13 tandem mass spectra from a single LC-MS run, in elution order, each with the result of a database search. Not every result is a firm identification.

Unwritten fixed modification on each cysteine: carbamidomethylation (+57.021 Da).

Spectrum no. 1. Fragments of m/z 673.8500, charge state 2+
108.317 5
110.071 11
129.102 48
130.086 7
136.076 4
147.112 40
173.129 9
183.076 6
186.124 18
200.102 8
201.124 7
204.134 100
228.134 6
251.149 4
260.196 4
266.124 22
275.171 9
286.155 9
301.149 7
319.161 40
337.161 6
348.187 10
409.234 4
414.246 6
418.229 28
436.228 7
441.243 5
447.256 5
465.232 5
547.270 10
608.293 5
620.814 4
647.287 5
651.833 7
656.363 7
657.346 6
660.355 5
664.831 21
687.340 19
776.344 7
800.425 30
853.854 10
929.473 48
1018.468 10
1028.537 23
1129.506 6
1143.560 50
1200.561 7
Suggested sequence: TRDNSIIEVDGK
Est. probability: 98%
PTMs: none
Elemental formula: C55H95N17O22
Error: +1.3 ppm
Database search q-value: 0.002
Annotated peaks:
204.134,y2
1143.560,b10
129.102,y1-18
929.473,b8
319.161,y3
147.112,y1
800.425,b7
418.229,y4
1028.537,b9
687.340,b6
186.124,y2-18
547.270,y5
173.129,int(SI-28)
130.086,y1-17
301.149,y3-18
201.124,int(SI)
660.355,y6
465.232,b8^2

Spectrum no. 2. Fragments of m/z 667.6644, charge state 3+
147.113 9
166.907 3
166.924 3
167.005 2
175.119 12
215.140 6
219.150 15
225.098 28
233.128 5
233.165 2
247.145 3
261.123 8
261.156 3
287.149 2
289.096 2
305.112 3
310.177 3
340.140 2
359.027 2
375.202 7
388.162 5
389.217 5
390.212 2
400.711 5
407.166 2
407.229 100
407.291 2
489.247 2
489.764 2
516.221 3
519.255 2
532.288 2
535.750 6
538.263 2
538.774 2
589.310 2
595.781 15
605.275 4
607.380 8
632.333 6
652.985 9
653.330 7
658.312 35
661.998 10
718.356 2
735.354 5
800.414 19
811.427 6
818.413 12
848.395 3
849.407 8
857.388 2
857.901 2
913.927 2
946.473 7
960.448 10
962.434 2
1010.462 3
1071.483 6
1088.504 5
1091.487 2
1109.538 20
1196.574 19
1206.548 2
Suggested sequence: FRVEASNRDDTGTYTIR
Est. probability: 85%
PTMs: none
Elemental formula: C84H133N27O30
Error: +0.1 ppm
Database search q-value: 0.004
Annotated peaks:
595.781,b10^2
175.119,y1
661.998,prec-17^3
849.407,y15^2
811.427,y7
735.354,y13^2
848.395,b15-18^2
857.388,b15^2
538.263,b9^2
532.288,b4
913.927,b16^2
287.149,b2-17

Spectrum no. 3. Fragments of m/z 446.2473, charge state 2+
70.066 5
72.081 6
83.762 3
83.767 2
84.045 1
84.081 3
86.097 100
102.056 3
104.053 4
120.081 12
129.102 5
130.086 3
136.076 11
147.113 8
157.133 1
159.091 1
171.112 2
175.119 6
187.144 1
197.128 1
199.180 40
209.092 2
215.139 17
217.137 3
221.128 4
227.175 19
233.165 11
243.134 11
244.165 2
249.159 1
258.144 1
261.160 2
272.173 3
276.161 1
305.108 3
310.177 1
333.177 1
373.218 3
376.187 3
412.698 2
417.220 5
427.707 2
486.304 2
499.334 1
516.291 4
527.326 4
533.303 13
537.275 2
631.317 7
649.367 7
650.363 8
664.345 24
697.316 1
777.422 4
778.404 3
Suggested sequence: LEYLTPR
Est. probability: 65%
Other candidates: ELYLPTR [15%]
Annotated peaks under the best match:
86.097,Imm-L/I
215.139,a2
136.076,Imm-Y
243.134,b2
649.367,y5
175.119,y1
70.066,Imm-P
778.404,y6
373.218,y3
272.173,y2
102.056,Imm-E
486.304,y4
84.045,Imm-E-18

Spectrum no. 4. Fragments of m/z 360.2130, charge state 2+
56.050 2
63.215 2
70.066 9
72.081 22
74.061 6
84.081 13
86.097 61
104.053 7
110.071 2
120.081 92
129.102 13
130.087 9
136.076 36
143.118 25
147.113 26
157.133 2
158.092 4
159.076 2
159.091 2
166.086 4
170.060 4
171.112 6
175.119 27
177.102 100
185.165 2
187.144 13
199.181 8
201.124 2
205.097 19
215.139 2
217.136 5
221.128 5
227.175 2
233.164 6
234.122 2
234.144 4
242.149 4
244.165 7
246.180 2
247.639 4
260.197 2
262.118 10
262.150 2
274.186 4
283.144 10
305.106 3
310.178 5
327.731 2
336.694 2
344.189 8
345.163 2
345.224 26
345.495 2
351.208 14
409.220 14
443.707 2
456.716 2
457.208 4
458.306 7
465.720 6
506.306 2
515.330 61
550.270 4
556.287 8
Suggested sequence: GFGIAVR
Est. probability: 70%
Annotated peaks:
177.102,a2
120.081,Imm-F
86.097,Imm-L/I
515.330,y5
175.119,y1
345.224,y3
143.118,int(GI-28)
72.081,Imm-V
205.097,b2
351.208,prec-18^2
262.118,b3
458.306,y4
171.112,int(GI)
242.149,int(GIA)
158.092,y1-17
274.186,y2
234.122,a3

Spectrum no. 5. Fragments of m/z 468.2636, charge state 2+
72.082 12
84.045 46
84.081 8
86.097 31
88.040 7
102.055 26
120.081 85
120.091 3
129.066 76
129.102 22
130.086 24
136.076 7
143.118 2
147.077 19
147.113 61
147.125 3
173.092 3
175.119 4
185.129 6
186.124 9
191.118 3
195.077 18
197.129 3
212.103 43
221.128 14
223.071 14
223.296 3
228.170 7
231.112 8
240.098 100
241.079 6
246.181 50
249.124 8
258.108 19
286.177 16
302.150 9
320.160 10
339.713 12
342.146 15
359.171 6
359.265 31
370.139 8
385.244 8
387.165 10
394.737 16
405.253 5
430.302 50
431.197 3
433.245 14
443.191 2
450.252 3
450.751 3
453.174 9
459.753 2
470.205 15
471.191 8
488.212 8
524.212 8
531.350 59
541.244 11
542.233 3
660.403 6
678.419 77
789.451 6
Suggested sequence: EQFTALVK
Est. probability: 98%
PTMs: none
Elemental formula: C43H70N10O13
Error: +0.3 ppm
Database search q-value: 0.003
Annotated peaks:
240.098,b2-18
120.081,Imm-F
678.419,y6
147.113,y1
531.350,y5
246.181,y2
430.302,y4
84.045,Imm-E-18
86.097,Imm-L/I
359.265,y3
102.055,a1
130.086,y1-17
129.102,y1-18
258.108,b2
394.737,y7-18^2
286.177,int(TAL)
433.245,int(FTAL)
221.128,int(FT-28)
339.713,y6^2
72.082,Imm-V
320.160,int(FTA)
387.165,b3-18
302.150,int(FTA-18)
249.124,int(FT)
231.112,int(FT-18)
84.081,Imm-K-17
488.212,b4-18
385.244,int(TALV)
228.170,y2-18
789.451,y7-17
660.403,y6-18
185.129,int(AL)
241.079,b2-17
173.092,int(TA)
459.753,prec-17^2

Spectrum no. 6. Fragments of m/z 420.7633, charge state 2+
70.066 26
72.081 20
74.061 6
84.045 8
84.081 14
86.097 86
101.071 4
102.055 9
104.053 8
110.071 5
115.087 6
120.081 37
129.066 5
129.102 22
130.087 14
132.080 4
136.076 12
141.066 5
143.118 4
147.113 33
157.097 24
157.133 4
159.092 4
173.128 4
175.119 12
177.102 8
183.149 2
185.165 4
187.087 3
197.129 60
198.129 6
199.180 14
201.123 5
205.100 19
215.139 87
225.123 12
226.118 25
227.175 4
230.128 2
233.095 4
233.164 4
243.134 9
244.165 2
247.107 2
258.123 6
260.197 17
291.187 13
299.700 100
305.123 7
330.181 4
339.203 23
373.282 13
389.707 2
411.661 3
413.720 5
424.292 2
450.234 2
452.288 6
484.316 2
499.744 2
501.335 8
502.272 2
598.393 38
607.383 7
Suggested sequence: ELPQILK
Est. probability: 80%
Annotated peaks:
299.700,y5^2
215.139,a2
86.097,Imm-L/I
598.393,y5
147.113,y1
70.066,Imm-P
226.118,int(PQ)
339.203,int(LPQ)
129.102,y1-18
260.197,y2
130.087,y1-17
84.081,Imm-K-17
199.180,int(IL-28)
291.187,y5-17^2
373.282,y3
225.123,b2-18
102.055,a1
243.134,b2
84.045,Imm-E-18
501.335,y4
452.288,int(LPQI)
101.071,Imm-Q
227.175,int(IL)
484.316,y4-17
450.234,b4-18

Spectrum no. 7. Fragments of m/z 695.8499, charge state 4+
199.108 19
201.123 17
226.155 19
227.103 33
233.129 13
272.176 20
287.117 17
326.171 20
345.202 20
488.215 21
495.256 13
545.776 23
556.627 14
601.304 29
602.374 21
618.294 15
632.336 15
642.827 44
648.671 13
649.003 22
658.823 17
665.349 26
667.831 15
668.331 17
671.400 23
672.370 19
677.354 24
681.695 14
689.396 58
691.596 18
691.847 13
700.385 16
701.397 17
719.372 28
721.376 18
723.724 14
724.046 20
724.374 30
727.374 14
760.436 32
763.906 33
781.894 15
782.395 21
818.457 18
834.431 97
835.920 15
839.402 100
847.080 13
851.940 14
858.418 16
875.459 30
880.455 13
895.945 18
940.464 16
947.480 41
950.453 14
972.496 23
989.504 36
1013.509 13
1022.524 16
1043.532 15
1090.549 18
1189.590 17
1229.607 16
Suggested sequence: no confident match

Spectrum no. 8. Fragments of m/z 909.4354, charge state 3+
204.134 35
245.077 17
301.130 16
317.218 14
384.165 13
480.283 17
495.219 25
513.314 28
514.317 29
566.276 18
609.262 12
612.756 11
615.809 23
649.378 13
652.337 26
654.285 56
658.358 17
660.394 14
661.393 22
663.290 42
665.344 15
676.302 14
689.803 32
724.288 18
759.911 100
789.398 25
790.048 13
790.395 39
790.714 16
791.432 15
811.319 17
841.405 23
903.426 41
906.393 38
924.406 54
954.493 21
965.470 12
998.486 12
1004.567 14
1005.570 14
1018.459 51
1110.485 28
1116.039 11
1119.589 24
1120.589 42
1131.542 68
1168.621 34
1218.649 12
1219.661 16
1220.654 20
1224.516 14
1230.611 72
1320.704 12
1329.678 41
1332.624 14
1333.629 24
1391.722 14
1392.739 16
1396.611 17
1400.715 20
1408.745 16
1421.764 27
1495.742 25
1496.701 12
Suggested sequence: unidentified

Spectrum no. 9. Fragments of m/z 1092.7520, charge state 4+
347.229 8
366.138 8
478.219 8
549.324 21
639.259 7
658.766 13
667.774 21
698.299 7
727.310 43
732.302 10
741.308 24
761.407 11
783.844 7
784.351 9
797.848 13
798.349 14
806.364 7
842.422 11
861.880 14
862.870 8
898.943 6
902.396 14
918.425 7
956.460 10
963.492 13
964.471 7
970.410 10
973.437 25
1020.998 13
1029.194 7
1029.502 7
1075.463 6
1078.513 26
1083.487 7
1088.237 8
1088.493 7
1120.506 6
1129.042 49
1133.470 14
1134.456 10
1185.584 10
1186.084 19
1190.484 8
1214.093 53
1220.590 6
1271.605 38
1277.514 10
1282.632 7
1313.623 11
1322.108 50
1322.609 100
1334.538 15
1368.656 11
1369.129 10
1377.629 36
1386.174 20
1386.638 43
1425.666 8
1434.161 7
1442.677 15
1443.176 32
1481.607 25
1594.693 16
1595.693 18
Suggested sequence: no reliable match

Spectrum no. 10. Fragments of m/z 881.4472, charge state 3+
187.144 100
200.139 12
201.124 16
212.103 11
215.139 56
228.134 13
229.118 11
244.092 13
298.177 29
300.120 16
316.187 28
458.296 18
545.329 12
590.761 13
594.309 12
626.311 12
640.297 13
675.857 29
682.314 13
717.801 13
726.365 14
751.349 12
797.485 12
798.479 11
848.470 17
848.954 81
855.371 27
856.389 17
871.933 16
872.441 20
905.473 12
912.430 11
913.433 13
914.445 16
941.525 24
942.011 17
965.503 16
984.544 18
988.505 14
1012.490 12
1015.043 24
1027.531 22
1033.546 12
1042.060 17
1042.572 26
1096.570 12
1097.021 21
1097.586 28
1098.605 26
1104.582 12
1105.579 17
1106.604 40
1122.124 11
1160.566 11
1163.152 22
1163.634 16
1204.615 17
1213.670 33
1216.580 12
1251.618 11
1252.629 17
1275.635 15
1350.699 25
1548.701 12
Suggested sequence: no peptide assigned

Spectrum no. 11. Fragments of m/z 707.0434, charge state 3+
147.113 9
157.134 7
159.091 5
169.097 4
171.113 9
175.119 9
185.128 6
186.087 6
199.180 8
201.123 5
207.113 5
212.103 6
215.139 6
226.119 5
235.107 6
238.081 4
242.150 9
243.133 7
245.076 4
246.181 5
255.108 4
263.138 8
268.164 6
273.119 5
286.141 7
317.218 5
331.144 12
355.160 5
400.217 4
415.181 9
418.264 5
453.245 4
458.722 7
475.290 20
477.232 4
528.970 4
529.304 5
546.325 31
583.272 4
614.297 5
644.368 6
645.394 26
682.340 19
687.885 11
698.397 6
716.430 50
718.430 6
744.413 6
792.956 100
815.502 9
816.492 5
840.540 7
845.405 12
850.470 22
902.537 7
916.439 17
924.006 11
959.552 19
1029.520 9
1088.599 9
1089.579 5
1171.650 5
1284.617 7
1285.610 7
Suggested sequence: AGGSFDPLSFMQRPQVILR
Est. probability: 90%
PTMs: none
Elemental formula: C95H151N27O26S
Error: +1.9 ppm
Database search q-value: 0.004
Annotated peaks:
792.956,y13^2
850.470,y14^2
687.885,y11^2
924.006,y15^2
175.119,y1
186.087,b3
644.368,y10^2
273.119,b4
255.108,b4-18
Likely interfering peptide: LGDEPAVYALEGSVAVAGTAVK, 3+, precursor 706.37. Ions: y1 147.113, b2 171.113, y2 246.181, b3 286.141, y3 317.218, b4 415.181, y4 418.264, y5 475.290, y6 546.325, b6 583.272, y7 645.394, b7 682.340, y8 716.430, y9 815.502, b8 845.405, b9 916.439, y11 959.552, b10 1029.520, y12 1088.599

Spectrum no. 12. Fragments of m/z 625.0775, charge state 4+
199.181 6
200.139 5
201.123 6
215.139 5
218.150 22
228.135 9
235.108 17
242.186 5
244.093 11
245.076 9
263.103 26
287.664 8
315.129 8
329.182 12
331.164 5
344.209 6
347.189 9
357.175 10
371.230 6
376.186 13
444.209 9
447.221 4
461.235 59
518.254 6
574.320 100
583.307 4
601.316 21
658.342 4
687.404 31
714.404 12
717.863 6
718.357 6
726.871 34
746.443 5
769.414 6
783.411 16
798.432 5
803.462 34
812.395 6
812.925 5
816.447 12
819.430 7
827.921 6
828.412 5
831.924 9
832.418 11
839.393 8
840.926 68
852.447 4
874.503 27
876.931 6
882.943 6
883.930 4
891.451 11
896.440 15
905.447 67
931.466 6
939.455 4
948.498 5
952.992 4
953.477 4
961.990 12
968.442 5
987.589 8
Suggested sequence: no confident match

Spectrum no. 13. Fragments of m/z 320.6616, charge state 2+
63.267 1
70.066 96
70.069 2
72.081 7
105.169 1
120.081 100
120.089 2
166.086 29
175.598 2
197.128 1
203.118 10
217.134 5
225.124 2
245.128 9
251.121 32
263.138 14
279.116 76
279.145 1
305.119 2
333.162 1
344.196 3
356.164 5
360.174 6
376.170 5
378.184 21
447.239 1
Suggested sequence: unknown

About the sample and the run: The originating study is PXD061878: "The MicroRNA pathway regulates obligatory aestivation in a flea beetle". The sample comes from Psylliodes chrysocephalus. The sample: material: whole body, adult females (pool of 4). Cleavage enzyme: trypsin. Precursors were fragmented using HCD; instrument: Q Exactive.